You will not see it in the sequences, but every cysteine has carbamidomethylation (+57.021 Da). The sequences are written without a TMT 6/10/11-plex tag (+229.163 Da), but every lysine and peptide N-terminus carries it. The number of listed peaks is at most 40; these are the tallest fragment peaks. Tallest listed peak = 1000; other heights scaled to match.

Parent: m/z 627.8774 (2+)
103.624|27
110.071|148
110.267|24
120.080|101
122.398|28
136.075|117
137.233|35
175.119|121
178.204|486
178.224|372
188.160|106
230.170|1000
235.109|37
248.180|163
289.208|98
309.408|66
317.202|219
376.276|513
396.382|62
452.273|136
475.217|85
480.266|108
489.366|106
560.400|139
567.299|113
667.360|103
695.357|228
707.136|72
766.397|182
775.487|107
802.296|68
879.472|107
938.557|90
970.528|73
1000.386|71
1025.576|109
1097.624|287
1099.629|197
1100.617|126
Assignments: {"y1": 376.276, "y2": 489.366, "y3": 560.400, "y5": 775.487, "y6": 938.557, "b1": 317.202, "b2": 480.266, "b3": 567.299, "b4": 695.357, "b5": 766.397, "b6": 879.472, "a1": 289.208, "a2": 452.273, "a4": 667.360, "imm(Y)": 136.075, "whole tag": 230.170}
Peptide: SYSQALK
Conf.: near certain, 99%
Also possible: none in contention
Mods: only the fixed ones | Chemical formula: C51[13C]8H97N11[15N]2O16 | Monoisotopic mass: 1253.7385 Da | Matched intensity: 54% | Bond coverage: 6 of 6 | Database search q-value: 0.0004 | Source protein: Protein unc-45 homolog B (Unc45b, Q8CGY6) | Species: Mus musculus | Neutral mass: 1253.740 Da | Order not fixed by the main ion series: none

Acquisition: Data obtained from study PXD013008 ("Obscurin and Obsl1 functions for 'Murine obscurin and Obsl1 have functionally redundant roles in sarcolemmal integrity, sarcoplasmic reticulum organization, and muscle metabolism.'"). Organism: Mus musculus. Sample details: run type: fraction series; material: soleus muscle. enzyme=trypsin. Spectra from LTQ Orbitrap Elite, fragmentation method HCD.